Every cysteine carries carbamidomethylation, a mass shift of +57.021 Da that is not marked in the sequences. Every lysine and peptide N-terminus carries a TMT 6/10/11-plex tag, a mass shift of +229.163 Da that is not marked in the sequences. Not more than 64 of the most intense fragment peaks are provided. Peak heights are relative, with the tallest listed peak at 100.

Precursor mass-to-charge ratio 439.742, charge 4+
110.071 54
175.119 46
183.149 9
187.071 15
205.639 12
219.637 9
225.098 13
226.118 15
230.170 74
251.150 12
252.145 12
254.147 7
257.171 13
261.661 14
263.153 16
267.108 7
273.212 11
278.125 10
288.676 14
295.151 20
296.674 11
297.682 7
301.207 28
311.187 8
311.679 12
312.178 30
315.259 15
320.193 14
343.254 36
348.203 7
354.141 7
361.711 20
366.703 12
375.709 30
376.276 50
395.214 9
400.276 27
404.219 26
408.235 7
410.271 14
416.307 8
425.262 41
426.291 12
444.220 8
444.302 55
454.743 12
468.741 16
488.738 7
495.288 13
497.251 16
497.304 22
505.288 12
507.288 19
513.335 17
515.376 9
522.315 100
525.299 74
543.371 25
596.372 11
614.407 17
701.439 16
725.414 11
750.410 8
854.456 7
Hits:
1. LTVASHEEM[Oxidation]HK: 99%
Modifications: oxidation on M9
Molecular formula: C70[13C]8H128N18[15N]2O23S
Theoretical neutral mass: 1754.9391 Da
Explained intensity: 35%
Bond coverage: 8 of 10
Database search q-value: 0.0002
Measured neutral mass: 1754.939 Da
Order not shown by the fragments: H6-E7, E8-M9
Peak annotations: 376.28 [y1] | 513.34 [y2] | 257.17 [y2^2] | 395.21 [y4^2] | 343.25 [b1] | 444.30 [b2] | 543.37 [b3] | 614.41 [b4] | 701.44 [b5] | 596.37 [y3-CH4SO] | 725.41 [y4-CH4SO] | 854.46 [y5-CH4SO] | 426.29 [b2-H2O] | 315.26 [a1] | 416.31 [a2] | 515.38 [a3] | 354.14 [int. SHE] | 110.07 [immonium H] | 230.17 [tag ion]
Further peaks fit a co-eluting peptide: AHSPQGEGEIPLHR, charge 4, m/z 439.99; its peaks: 175.12 [y1] | 312.18 [y2] | 425.26 [y3] | 522.32 [y4] | 525.30 [b3] | 750.41 [b5]

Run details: The sample was taken from Sus scrofa domesticus. Enzymatic digestion was performed using trypsin. Acquisition details: instrument Orbitrap Fusion Lumos, fragmentation HCD.